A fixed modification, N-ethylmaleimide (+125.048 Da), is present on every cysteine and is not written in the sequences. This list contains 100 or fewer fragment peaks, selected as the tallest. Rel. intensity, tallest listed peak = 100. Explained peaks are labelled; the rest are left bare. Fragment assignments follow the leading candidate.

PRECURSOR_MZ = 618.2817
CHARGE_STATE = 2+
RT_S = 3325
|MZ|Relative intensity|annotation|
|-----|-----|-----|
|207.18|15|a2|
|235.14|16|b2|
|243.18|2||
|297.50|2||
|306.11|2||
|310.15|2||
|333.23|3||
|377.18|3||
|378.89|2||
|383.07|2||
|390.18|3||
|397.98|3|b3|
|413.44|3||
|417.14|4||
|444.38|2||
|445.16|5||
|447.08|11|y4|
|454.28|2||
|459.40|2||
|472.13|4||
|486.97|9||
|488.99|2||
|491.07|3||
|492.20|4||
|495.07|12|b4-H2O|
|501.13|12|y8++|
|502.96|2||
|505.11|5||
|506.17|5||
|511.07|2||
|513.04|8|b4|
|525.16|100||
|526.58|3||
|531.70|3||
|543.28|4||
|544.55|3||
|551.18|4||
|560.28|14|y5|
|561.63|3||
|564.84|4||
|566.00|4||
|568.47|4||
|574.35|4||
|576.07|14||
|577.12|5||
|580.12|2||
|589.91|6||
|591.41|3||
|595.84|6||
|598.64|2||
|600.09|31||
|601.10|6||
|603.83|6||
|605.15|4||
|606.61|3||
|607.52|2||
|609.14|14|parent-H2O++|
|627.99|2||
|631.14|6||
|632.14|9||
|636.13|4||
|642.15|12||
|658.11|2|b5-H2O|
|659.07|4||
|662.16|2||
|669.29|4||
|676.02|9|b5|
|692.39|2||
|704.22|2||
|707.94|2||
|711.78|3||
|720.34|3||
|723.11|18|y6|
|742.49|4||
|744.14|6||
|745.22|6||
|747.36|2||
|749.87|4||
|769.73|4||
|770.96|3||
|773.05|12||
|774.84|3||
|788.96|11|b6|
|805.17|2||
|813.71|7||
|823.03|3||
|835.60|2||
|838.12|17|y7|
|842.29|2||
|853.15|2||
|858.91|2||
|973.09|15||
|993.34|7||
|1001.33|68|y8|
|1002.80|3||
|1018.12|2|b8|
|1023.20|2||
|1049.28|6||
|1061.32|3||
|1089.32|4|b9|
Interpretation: SFYDYINDAK
How sure: confident, 99%
Mods: none
Formula: C57H78N12O19
Monoisotopic mass: 1234.5506 Da
Intensity explained: 34%

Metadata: The enzyme used for digestion was trypsin. Instrument and fragmentation method: Orbitrap Fusion Lumos, CID. Fragments were measured at unit resolution, so match them within 0.5 m/z.